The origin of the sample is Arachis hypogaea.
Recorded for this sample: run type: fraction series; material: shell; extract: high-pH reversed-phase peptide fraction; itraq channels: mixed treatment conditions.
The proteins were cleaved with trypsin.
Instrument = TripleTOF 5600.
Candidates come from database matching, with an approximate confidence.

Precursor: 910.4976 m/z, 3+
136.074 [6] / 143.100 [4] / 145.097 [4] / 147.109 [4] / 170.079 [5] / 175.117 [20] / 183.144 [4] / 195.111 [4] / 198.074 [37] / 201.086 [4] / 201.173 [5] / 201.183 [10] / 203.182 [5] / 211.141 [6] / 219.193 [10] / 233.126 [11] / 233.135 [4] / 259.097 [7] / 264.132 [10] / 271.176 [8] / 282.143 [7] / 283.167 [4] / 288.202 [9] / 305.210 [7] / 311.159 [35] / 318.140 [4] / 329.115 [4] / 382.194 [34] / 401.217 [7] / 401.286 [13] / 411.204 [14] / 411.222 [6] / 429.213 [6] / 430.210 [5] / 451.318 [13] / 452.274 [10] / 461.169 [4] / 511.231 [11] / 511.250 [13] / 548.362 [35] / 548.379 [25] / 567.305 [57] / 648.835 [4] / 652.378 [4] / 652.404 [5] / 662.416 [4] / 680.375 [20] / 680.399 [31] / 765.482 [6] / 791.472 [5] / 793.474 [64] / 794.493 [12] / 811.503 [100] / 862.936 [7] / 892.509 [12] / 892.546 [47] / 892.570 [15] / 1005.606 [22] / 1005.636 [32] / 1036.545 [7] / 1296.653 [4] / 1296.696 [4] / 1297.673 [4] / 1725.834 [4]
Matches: {"(itraq8)-FDLLVLPPSFPYGGMENPK(itraq8)": 0.99}
Modifications: an iTRAQ 8-plex tag on the N-terminus and an iTRAQ 8-plex tag on K19 | Elemental formula: C115[13C]14H197N27[15N]2O33S | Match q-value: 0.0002 | Measured neutral mass: 2728.471 Da
Peak labels:
136.074: imm. Y
282.143: int. PPS
429.213: int. PPSF
451.318: y1
452.274: b1
548.379: y2
567.305: b2
648.835: y9^2
652.404: a3
662.416: y3
680.399: b3
765.482: a4
793.474: b4
862.936: y13^2
892.546: b5
1005.636: b6
1036.545: y7
1296.653: y9